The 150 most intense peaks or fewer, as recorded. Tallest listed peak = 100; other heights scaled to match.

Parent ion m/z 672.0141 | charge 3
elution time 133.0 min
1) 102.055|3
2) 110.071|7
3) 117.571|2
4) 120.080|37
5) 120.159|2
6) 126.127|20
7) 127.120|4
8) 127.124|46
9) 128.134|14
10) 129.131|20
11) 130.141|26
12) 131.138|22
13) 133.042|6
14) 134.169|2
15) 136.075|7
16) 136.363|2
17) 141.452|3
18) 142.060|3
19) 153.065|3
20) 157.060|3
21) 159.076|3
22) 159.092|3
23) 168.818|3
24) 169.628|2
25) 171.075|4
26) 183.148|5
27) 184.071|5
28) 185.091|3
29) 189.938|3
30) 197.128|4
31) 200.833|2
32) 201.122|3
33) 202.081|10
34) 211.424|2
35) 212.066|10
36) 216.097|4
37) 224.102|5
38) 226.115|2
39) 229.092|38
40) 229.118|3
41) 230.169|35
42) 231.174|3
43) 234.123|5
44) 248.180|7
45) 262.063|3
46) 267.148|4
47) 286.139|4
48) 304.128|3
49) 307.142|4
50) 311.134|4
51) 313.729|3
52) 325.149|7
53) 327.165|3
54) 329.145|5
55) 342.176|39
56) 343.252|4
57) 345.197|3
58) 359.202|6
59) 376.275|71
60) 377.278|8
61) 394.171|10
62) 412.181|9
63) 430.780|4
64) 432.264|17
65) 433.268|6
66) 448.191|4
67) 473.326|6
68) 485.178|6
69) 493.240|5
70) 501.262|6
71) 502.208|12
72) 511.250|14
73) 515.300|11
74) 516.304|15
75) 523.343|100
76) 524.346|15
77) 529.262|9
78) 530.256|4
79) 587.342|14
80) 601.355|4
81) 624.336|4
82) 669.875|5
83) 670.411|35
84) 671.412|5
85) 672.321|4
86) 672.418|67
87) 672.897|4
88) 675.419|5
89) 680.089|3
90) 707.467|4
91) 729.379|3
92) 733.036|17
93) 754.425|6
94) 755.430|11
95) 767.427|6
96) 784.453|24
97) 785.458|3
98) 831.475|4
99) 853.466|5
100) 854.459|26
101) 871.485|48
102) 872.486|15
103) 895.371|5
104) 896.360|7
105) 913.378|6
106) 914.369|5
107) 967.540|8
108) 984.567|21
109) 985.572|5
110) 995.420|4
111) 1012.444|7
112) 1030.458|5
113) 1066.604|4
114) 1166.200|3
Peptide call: NNLC[Carbamidomethyl]PSGSTVISNFFK[TMT6plex]
P(correct): 0.99
Molecular formula: C86[13C]4H141N22[15N]O27S
Theoretical neutral mass: 2013.0193 Da
Protein's organism: Felis catus
Fragment ions: 376.28 [y1], 523.34 [y2], 670.41 [y3], 784.45 [y4], 871.49 [y5], 984.57 [y6], 229.09 [b2], 342.18 [b3], 502.21 [b4], 1030.46 [b10], 767.43 [y4-NH3], 853.47 [y5-H2O], 854.46 [y5-NH3], 967.54 [y6-NH3], 1066.60 [y7-NH3], 212.07 [b2-NH3], 325.15 [b3-NH3], 485.18 [b4-NH3], 913.38 [b9-H2O], 914.37 [b9-NH3], 1012.44 [b10-H2O], 184.07 [int SN-H2O], 185.09 [int PS], 201.12 [int TV], 202.08 [int SN], 329.15 [int PSGS], 529.26 [int PSGSTV], 120.08 [F immonium], 133.04 [C(cam) immonium], 230.17 [intact tag], 126.13 [reporter], 127.12 [reporter], 127.12 [reporter], 128.13 [reporter], 129.13 [reporter], 130.14 [reporter], 131.14 [reporter], 231.17 [intact tag iso1], 377.28 [y1 iso1], 524.35 [y2 iso1], 671.41 [y3 iso1], 785.46 [y4 iso1], 872.49 [y5 iso1], 985.57 [y6 iso1]

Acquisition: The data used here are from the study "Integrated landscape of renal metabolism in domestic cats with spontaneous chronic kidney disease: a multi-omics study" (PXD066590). Taxonomy: Felis catus. Sample details: material: kidney cortex. The enzyme used for digestion was trypsin. Acquisition was done on Orbitrap Fusion Lumos.